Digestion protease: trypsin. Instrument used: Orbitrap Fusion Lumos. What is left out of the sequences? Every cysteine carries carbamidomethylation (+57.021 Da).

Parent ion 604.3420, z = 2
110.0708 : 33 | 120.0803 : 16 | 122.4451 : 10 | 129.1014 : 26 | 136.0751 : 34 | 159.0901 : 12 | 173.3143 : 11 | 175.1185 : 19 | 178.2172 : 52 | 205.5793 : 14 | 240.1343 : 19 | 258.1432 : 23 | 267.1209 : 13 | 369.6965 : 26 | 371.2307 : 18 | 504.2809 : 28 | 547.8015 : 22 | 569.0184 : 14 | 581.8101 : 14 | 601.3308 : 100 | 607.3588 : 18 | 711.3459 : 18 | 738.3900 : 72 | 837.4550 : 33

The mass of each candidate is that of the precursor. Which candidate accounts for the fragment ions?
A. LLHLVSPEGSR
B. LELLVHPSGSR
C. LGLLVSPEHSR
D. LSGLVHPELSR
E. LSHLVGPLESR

Best fit: D
b and y ions with a match: 2 for A, 2 for B, 2 for C, 10 for D and 5 for E.

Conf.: 0.99
Peak assignments: y1+ (175.1185) | y4+ (504.2809) | y5+ (601.3308) | y6+ (738.3900) | y6++ (369.6965) | y7+ (837.4550) | y10++ (547.8015) | b3+ (258.1432) | b4+ (371.2307) | b6+ (607.3588) | b3-H2O+ (240.1343) | immonium H (110.0708)